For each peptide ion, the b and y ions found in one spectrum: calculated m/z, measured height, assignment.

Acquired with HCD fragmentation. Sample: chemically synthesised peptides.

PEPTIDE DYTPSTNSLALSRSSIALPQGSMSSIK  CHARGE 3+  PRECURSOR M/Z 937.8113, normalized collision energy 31
147.11	117	y1
279.10	451	b2
347.23	31	y3
380.15	184	b3
434.26	56	y4
467.74	264	y9(2+)
709.35	177	y7
824.94	54	y16(2+)
837.41	53	y8
917.00	154	y18(2+)
934.47	999	y9
973.54	113	y19(2+)
1017.06	118	y20(2+)
1047.55	104	y10
1074.08	100	y21(2+)
1118.59	128	y11
1124.60	134	y22(2+)
1168.12	108	y23(2+)
1216.64	747	y24(2+)

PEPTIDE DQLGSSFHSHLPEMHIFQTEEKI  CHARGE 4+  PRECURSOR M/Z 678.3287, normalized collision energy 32
132.10	192	y1
244.09	999	b2
260.20	168	y2
357.18	80	b3
389.24	81	y3
572.80	59	y9(2+)
619.33	99	y5
638.32	123	y10(2+)
655.31	54	b17(3+)
751.37	172	y12(2+)
766.37	89	y19(3+)
785.38	378	y20(3+)
823.07	121	y21(3+)
894.46	196	y7
1007.54	71	y8

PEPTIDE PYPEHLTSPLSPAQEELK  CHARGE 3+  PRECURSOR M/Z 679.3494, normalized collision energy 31
147.11	278	y1
260.20	164	y2
261.12	547	b2
312.64	146	b5(2+)
359.19	93	y6(2+)
369.18	74	b6(2+)
407.72	488	y7(2+)
451.23	110	y8(2+)
463.22	152	b8(2+)
511.75	121	b9(2+)
518.28	160	y4
556.30	172	y10(2+)
624.28	160	b5
646.34	113	y5
660.34	169	b12(2+)
717.38	284	y6
737.36	151	b6
775.41	187	y14(2+)
814.43	999	y7
838.41	178	b7
888.46	355	y16(2+)
901.46	667	y8
925.44	288	b8
969.99	123	y17(2+)
1014.55	112	y9
1111.60	255	y10
1198.63	161	y11
1299.68	113	y12

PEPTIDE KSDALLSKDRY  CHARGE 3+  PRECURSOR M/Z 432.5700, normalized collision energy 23
216.13	21	b2
258.14	3	b5(2+)
291.16	25	y4(2+)
314.69	5	b6(2+)
331.16	15	b3
334.67	111	y5(2+)
338.18	26	y2
358.20	8	b7(2+)
391.21	58	y6(2+)
402.20	31	b4
447.76	17	y7(2+)
453.21	86	y3
479.76	16	b9(2+)
483.27	83	y8(2+)
515.28	153	b5
540.79	142	y9(2+)
557.81	4	b10(2+)
581.30	77	y4
584.30	999	y10(2+)
628.37	51	b6
668.34	211	y5
715.40	17	b7
781.42	47	y6
894.50	3	y7

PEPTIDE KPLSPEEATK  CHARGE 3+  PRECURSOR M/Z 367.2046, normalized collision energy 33
147.11	602	y1
226.15	164	b2
248.16	328	y2
319.20	231	y3
337.67	92	y6(2+)
339.24	241	b3
426.27	999	b4
448.24	234	y4
523.32	70	b5
577.28	137	y5
652.37	88	b6
674.34	48	y6

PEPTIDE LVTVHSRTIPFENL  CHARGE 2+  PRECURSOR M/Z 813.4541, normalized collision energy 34
132.10	110	y1
213.16	665	b2
246.14	249	y2
314.21	484	b3
375.19	104	y3
397.24	56	b7(2+)
447.76	298	b8(2+)
504.30	340	b9(2+)
522.26	65	y4
550.33	90	b5
552.83	122	b10(2+)
619.31	511	y5
626.36	62	b11(2+)
690.89	139	b12(2+)
747.91	134	b13(2+)
793.47	122	b7
894.52	464	b8
1007.60	999	b9
1076.57	494	y9
1213.63	838	y10
1251.72	182	b11
1312.70	252	y11
1380.76	262	b12
1413.75	451	y12